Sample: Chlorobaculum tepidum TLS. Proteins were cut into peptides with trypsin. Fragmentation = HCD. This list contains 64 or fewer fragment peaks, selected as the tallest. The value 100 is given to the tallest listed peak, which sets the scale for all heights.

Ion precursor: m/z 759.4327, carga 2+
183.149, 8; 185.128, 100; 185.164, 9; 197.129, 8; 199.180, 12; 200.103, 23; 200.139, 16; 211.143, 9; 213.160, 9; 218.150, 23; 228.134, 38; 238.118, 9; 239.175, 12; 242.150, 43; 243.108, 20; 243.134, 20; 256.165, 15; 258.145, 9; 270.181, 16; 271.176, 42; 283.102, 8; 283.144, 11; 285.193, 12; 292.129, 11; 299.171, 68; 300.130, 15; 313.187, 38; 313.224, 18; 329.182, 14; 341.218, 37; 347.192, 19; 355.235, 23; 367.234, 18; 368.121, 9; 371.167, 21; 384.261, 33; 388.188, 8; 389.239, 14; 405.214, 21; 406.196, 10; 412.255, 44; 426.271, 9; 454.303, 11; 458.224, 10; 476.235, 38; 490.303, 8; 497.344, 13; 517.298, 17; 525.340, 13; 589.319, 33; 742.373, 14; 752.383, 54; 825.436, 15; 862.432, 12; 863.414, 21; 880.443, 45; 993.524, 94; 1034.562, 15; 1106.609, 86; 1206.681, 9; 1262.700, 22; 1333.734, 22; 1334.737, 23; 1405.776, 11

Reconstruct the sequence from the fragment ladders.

Given a precursor m/z of 759.4327 and a charge of 2+, the neutral mass equals 1516.851 Da.

y ions read from the C-terminal end; the starting point is water plus a proton (19.018):
y2 218.150: +199.132 = a gap (could be A + K, in either order)
y3 347.192: +129.042 = E
y4 476.235: +129.043 = E
y5 589.319: +113.084 = L/I
y6 752.383: +163.064 = Y
y7 880.443: +128.060 = Q
y8 993.524: +113.081 = L/I
y9 1106.609: +113.085 = L/I
y 1262.700: +156.091 = a gap (could be R, or G + V, in either order)
y 1333.734: +71.034 = A
From the last y ion up to MH+: 184.12 = a gap (could be A + L/I, in either order)

b fragments, read from the N-terminus, starting with one proton (1.007):
b2 185.128: +184.121 = a gap (could be A + L/I, in either order)
b3 256.165: +71.037 = A
b4 313.187: +57.022 = G
b5 412.255: +99.068 = V
b6 525.340: +113.085 = L/I

Sequence with mass gaps: [184.121 Da]AGVLLQYLEE[199.132 Da]. Any L could be I.

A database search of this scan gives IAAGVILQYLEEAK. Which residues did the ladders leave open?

184.121 Da is IA, whose residues add up to 184.121.
199.132 Da is AK, whose residues add up to 199.132.
Whole peptide: calculated 1516.850 Da, measured 1516.851.

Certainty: secure
Marked peaks:
| m/z | ion |
|---|---|
| 185.13 | b2 |
| 993.52 | y8 |
| 1106.61 | y9 |
| 299.17 | AAGV internal |
| 752.38 | y6 |
| 880.44 | y7 |
| 412.26 | b5 |
| 242.15 | LQ internal |
| 476.24 | y4 |
| 313.19 | b4 |
| 228.13 | AGV internal |
| 341.22 | AGVI internal |
| 589.32 | y5 |
| 384.26 | a5 |
| 355.24 | ILQ internal |
| 200.10 | AAG internal |
| 218.15 | y2 |
| 1334.74 | y12 iso1 |
| 1262.70 | y11 |
| 1333.73 | y12 |
| 863.41 | y7-NH3 |
| 405.21 | LQY internal |
| 243.13 | LE internal |
| 347.19 | y3 |
| 200.14 | y2-H2O |
| 270.18 | GVI internal |
| 256.17 | b3 |
| 329.18 | y3-H2O |
| 497.34 | a6 |
| 525.34 | b6 |
| 285.19 | a4 |
| 862.43 | y7-H2O |
| 292.13 | QY internal |
| 454.30 | VILQ internal |
| 458.22 | y4-H2O |
| 406.20 | YLE internal |
| 185.16 | VI-CO internal |
| 213.16 | VI internal |
| 388.19 | YLE-H2O internal |